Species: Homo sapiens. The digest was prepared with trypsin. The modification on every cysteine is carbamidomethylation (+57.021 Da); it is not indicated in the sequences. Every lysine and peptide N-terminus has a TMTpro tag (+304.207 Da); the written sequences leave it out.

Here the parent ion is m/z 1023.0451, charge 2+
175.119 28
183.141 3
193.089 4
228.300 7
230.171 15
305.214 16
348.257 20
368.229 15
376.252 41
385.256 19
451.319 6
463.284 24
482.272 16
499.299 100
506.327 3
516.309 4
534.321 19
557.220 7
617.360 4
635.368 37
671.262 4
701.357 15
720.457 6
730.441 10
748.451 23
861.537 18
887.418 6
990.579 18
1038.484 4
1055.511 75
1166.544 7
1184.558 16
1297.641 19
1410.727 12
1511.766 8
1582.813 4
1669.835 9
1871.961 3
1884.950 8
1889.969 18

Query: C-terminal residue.
Arginine, symbol R.

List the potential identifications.
- ASATIIEPAGESDNPLR: 99%

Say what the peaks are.
499.299: y4, 1055.511: y10, 376.252: b1, 635.368: b4, 175.119: y1, 463.284: b2, 748.451: b5, 348.257: a1, 534.321: b3, 385.256: y3, 1297.641: y12, 861.537: b6, 990.579: b7, 482.272: y4-NH3, 305.214: tag ion, 1184.558: y11, 701.357: y6, 368.229: y3-NH3, 1410.727: y13, 730.441: b5-H2O, 1669.835: y16, 1511.766: y14, 557.220: int PAGESD, 1166.544: y11-H2O, 720.457: a5, 887.418: y8, 617.360: b4-H2O, 1038.484: y10-NH3, 1582.813: y15, 516.309: b3-H2O, 506.327: a3

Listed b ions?
b1, b2, b3, b4, b5, b6 and b7.

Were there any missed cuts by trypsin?
Missed sites: 0.

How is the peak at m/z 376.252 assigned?
m/z: 376.252 | Ion: b1 | Description: the first residue (A), charge 1+

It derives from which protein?
Integrator complex subunit 4 (INTS4, Q96HW7), residues 820 to 836.